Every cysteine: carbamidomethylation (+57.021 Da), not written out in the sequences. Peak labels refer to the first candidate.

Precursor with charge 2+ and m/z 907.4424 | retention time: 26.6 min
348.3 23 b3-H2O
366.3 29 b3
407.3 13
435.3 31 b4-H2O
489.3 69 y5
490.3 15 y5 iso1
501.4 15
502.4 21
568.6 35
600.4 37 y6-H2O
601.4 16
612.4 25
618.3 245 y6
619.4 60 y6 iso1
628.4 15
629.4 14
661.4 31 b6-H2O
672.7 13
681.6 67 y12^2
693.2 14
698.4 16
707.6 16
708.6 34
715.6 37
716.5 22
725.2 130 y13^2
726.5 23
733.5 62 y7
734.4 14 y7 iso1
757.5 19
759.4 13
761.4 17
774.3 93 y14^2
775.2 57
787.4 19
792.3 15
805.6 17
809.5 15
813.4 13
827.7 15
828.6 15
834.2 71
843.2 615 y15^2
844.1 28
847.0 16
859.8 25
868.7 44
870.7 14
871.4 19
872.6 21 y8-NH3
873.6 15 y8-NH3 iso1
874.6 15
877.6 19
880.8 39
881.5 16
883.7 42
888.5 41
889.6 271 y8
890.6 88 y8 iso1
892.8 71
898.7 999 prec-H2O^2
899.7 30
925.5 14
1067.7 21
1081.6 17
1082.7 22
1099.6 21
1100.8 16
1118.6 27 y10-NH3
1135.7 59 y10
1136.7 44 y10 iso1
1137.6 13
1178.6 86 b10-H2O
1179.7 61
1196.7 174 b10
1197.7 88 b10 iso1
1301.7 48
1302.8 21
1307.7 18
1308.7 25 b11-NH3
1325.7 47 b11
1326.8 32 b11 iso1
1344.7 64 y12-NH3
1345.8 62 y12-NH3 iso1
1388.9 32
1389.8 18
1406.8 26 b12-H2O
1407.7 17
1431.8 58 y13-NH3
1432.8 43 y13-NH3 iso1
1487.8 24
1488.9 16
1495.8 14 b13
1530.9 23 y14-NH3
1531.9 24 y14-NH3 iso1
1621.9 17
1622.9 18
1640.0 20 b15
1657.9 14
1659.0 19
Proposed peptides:
1) EHVSPEFVRDEVASGR | 99%
Modifications: none | Calculated monoisotopic mass: 1812.8755 Da | Bond coverage: 11 of 15 | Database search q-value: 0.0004 | Observed mass: 1812.870 Da

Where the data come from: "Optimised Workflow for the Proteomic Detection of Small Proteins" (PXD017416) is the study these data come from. The sample was obtained from Bacillus subtilis subsp. subtilis str. 168. The protease used was trypsin. Precursors were fragmented using CID. MS2 resolution: low (0.5 m/z tolerance).